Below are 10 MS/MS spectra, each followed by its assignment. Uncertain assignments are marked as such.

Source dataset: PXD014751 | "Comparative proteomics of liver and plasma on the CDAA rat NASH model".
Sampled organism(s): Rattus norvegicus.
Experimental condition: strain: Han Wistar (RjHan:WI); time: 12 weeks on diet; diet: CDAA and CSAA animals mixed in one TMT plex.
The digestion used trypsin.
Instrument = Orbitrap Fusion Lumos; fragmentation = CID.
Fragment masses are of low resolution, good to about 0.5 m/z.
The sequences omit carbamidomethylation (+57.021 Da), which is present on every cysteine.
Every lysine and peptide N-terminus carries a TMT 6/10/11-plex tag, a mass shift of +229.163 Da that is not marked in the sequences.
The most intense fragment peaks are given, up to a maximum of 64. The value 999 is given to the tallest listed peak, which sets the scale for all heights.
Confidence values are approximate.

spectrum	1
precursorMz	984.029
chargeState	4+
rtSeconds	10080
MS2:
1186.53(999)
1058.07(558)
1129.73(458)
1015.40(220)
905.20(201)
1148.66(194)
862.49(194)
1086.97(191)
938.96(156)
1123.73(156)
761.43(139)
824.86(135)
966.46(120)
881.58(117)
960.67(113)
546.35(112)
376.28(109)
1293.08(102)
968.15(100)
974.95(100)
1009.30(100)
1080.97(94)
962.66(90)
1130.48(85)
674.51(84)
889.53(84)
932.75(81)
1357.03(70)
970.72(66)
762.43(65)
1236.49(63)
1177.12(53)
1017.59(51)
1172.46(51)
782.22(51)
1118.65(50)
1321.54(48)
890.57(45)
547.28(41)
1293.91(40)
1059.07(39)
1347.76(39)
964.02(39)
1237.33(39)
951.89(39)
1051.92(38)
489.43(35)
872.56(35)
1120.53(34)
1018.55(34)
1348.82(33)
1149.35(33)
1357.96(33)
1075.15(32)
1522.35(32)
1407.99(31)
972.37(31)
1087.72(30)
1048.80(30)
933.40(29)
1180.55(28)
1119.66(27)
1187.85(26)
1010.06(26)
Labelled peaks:
- y1, 376.28
- y2, 489.43
- y3, 546.35
- y3+i, 547.28
- y4, 674.51
- y5, 761.43
- y5+i, 762.43
- b16^3, 824.86
- b17^3, 862.49
- y6-NH3, 872.56
- y6, 889.53
- y6+i, 890.57
- b11^2 or b19^3, 905.20
- y7, 1017.59
- y7+i, 1018.55
- b24^3, 1086.97
- y8, 1118.65
- y8+i, 1119.66
- b25^3, 1129.73
- b26^3, 1148.66
- b17^2, 1293.08
- y11, 1347.76
- y11+i, 1348.82
- b19^2, 1357.03
Proposed sequence: GLPHWPQYDQKEEYLQIGATTQQSQGLK selected as M+2 [80%] / GLPHWPQ[+0.9840]YDQKEEYLQIGATTQQSQGLK selected as M+1 [5%] / GLPHWPQYDQ[+0.9840]KEEYLQIGATTQQSQGLK selected as M+1 [5%] / GLPHWPQYDQKEEYLQ[+0.9840]IGATTQQSQGLK selected as M+1 [5%]

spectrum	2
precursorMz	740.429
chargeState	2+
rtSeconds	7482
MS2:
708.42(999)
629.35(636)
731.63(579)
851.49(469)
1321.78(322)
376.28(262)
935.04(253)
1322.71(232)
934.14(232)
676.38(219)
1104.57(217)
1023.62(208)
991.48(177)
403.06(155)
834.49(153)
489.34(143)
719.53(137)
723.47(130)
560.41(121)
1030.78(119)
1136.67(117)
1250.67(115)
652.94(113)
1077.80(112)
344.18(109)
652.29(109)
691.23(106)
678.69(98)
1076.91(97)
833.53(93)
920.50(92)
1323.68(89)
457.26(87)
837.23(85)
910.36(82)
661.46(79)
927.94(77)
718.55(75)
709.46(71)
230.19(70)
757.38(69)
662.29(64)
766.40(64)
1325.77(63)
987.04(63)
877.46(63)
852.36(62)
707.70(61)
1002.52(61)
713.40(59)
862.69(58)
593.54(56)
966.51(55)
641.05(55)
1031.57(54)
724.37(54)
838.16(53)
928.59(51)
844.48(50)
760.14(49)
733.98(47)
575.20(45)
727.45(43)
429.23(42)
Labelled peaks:
- b1, 344.18
- y1, 376.28
- a2, 429.23
- b2, 457.26
- y2, 489.34
- y3, 560.41
- b4, 629.35
- y4, 723.47
- y4+i, 724.37
- parent-H2O^2, 731.63
- b5, 757.38
- y5-H2O, 833.53
- y5-NH3, 834.49
- y5, 851.49
- y5+i, 852.36
- b6, 920.50
- y6, 966.51
- b7, 991.48
- y7, 1023.62
- b8, 1104.57
- y8, 1136.67
Proposed sequence: NLGDQYALK [99%]
Elemental formula: C61[13C]8H112N14[15N]2O19
Theoretical neutral mass: 1478.8499 Da
Organism: Rattus norvegicus
Specificity: one end was not made by the enzyme

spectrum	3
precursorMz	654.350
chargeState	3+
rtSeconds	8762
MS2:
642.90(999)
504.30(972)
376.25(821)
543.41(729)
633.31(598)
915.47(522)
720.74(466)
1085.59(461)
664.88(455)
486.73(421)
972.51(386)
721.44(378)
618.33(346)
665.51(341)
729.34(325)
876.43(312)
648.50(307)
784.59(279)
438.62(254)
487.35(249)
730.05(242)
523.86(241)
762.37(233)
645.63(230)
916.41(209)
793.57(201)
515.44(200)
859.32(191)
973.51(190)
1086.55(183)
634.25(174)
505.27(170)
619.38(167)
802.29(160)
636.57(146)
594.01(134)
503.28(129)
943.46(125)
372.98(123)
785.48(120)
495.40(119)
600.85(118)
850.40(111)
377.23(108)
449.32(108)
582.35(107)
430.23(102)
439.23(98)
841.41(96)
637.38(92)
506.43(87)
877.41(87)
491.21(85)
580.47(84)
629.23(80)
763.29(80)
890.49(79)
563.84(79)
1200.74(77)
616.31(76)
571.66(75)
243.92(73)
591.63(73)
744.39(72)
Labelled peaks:
- y1, 376.25
- y1+i, 377.23
- b6-H2O^2, 449.32
- b7^2, 486.73
- y6^2, 495.40
- b2, 503.28
- y2, 504.30
- y2+i, 505.27
- y7^2, 523.86
- b8^2, 543.41
- y8^2, 580.47
- y3-NH3, 616.31
- b3, 618.33
- b3+i, 619.38
- y3, 633.31
- y3+i, 634.25
- parent-H2O^3, 648.50
- b10^2, 664.88
- b11^2, 729.34
- y11^2, 730.05
- y4-H2O, 744.39
- y4, 762.37
- y4+i, 763.29
- b12-H2O^2, 784.59
- b12^2, 793.57
- b5, 802.29
- y5, 876.43
- y5+i, 877.41
- b6, 915.47
- b6+i, 916.41
- b7, 972.51
- b7+i, 973.51
- b8, 1085.59
- b8+i, 1086.55
Proposed sequence: CIDPSLGLNEEQK [99%]
Elemental formula: C78[13C]8H143N19[15N]2O28S
Theoretical neutral mass: 1960.0341 Da
Specificity: one end was not made by the enzyme

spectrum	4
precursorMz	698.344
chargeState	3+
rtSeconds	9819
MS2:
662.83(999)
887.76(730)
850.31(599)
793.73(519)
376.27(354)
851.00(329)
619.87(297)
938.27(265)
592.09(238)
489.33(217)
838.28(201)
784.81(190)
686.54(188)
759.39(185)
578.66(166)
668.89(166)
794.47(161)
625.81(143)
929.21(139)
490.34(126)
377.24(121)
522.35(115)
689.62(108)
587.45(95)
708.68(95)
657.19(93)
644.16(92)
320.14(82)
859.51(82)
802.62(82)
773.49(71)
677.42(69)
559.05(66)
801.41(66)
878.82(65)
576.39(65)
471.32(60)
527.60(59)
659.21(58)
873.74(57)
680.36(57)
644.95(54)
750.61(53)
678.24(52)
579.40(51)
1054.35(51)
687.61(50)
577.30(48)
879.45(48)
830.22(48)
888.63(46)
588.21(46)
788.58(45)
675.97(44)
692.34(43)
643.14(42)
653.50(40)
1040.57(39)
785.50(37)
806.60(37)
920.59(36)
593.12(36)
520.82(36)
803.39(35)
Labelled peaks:
- y3, 320.14
- b8^2, 578.66
- b5, 801.41
- b12^2, 838.28
- b13^2, 887.76
- b14-H2O^2, 929.21
- b14^2, 938.27
Proposed sequence: EVTLENQLQNM[+15.9949]EVTEA [60%]

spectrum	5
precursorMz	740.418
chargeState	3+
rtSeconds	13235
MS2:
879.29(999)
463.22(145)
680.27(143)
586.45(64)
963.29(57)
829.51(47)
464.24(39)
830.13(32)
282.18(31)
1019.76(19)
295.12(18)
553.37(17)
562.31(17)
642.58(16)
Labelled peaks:
- y2, 295.12
- y4, 463.22
- y4+i, 464.24
- y5, 562.31
- b8^2, 586.45
- b14^3, 680.27
- b10^2, 829.51
- b11^2, 879.29
- b13^2, 963.29
Proposed sequence: SLGQWLQEEKVPAIY [90%]
Elemental formula: C98[13C]8H165N21[15N]2O28
Theoretical neutral mass: 2218.2403 Da
Organism: Rattus norvegicus
Specificity: one end was not made by the enzyme

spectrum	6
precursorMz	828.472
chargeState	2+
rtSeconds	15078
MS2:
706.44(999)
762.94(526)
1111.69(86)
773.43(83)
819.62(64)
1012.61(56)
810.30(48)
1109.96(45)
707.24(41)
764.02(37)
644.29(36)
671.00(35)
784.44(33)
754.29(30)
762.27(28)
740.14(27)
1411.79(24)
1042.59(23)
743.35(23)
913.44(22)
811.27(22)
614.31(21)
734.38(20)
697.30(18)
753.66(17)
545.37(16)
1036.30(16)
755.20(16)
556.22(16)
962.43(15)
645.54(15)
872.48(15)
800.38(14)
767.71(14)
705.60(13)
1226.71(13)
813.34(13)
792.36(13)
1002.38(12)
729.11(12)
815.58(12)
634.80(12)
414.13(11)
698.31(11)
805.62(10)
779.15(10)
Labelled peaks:
- b4, 614.31
- y6, 644.29
- y7, 743.35
- b6, 784.44
- parent-H2O^2, 819.62
- b7, 913.44
- b8, 1012.61
- y10, 1042.59
- b9, 1111.69
- b12, 1411.79
Proposed sequence: GLDVGLEVVDNALL [90%]
Elemental formula: C71[13C]4H127N16[15N]O24
Theoretical neutral mass: 1654.9344 Da
Organism: Rattus norvegicus
Specificity: one end was not made by the enzyme

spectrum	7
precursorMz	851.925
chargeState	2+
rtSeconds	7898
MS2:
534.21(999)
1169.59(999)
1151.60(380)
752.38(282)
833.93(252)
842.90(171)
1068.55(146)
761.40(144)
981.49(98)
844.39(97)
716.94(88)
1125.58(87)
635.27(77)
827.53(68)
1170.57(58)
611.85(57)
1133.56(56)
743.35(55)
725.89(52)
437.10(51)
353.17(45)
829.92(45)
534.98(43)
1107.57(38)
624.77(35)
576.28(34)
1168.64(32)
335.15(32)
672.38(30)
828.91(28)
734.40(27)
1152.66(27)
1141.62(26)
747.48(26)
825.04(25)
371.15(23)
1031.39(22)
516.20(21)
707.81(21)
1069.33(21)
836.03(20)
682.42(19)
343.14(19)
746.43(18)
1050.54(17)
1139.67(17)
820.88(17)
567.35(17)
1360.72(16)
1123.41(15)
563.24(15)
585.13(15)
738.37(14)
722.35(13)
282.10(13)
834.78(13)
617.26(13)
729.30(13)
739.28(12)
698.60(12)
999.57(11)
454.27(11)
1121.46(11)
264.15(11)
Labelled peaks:
- y4, 437.10
- y5, 534.21
- y6, 635.27
- b4, 672.38
- b12-H2O^2, 716.94
- b12^2, 725.89
- b13-H2O^2, 752.38
- b13^2, 761.40
- parent-H2O^2, 842.90
- b6, 844.39
- b7, 981.49
- y10, 1031.39
- b8-H2O, 1050.54
- b8, 1068.55
- a9, 1141.62
- b9-H2O, 1151.60
- b9-H2O+i, 1152.66
- b9, 1169.59
- b9+i, 1170.57
Proposed sequence: LSLEGDHSTPPSAY [99%]
Elemental formula: C72[13C]4H116N17[15N]O26
Theoretical neutral mass: 1701.8413 Da
Specificity: one end was not made by the enzyme

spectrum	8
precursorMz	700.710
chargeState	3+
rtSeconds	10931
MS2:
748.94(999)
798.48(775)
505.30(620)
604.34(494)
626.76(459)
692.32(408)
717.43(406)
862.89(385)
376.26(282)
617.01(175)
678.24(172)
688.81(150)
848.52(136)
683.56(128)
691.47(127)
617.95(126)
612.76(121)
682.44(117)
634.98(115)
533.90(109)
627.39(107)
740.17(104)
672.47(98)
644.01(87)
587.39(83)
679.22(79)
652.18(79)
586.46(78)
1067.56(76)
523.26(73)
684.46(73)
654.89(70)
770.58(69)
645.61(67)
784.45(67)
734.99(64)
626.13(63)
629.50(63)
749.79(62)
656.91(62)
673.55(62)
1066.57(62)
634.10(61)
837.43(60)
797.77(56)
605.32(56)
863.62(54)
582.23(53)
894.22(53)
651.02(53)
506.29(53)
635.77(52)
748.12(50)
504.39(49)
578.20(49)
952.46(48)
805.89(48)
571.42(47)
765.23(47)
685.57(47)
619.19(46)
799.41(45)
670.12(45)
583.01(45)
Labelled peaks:
- y1, 376.26
- y2, 505.30
- y2+i, 506.29
- b7^2, 533.90
- y3-H2O, 586.46
- y3-NH3, 587.39
- y3, 604.34
- y3+i, 605.32
- b8^2, 626.76
- b9-H2O^2, 683.56
- b9^2, 692.32
- y4, 717.43
- b10^2, 748.94
- b11^2, 798.48
- b5, 837.43
- y5, 848.52
- b12^2, 862.89
- b6, 952.46
- b7, 1066.57
Proposed sequence: HLDLEN[+0.9840]NWMLVEK [80%] / HLDLENN[+0.9840]WMLVEK [15%]
Organism: Rattus norvegicus

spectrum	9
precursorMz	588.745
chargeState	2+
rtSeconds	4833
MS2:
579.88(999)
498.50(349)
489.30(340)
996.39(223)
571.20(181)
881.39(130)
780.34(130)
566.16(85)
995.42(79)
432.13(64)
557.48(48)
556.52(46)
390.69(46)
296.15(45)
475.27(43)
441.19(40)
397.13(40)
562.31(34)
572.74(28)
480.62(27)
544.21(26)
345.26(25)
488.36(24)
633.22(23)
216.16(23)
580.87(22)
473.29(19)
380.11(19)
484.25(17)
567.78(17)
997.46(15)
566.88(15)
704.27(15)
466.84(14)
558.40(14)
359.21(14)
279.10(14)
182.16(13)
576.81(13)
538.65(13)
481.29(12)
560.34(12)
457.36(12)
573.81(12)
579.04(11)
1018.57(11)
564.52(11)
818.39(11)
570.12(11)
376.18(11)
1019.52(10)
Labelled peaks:
- y2, 296.15
- y3, 397.13
- y4, 544.21
- parent-H2O^2, 579.88
- b3, 633.22
- b4, 780.34
- b5, 881.39
- b6, 995.42
Proposed sequence: ENCM[+15.9949]TNY [99%]
Elemental formula: C44[13C]4H74N11[15N]O18S2
Theoretical neutral mass: 1175.4790 Da
Organism: Rattus norvegicus
Specificity: one end was not made by the enzyme

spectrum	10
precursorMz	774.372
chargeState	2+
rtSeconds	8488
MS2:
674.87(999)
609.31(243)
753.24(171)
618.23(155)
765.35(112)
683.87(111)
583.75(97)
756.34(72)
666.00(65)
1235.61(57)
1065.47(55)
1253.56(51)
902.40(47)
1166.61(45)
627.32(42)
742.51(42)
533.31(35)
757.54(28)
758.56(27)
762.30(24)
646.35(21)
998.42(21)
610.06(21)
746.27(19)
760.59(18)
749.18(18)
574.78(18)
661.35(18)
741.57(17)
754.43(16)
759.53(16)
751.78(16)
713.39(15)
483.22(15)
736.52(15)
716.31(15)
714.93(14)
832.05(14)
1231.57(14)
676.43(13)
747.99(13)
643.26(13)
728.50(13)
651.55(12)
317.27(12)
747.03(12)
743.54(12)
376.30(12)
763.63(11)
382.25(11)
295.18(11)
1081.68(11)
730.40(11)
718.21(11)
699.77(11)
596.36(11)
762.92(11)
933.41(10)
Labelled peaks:
- y5, 646.35
- b6-NH3, 756.34
- b6-NH3+i, 757.54
- parent-H2O^2, 765.35
- b7, 902.40
- b8, 1065.47
- b9, 1166.61
- b10-H2O, 1235.61
- b10, 1253.56
Proposed sequence: SPSNTGEYTSLY [90%]
Elemental formula: C65[13C]4H103N14[15N]O25
Theoretical neutral mass: 1546.7354 Da
Specificity: one end was not made by the enzyme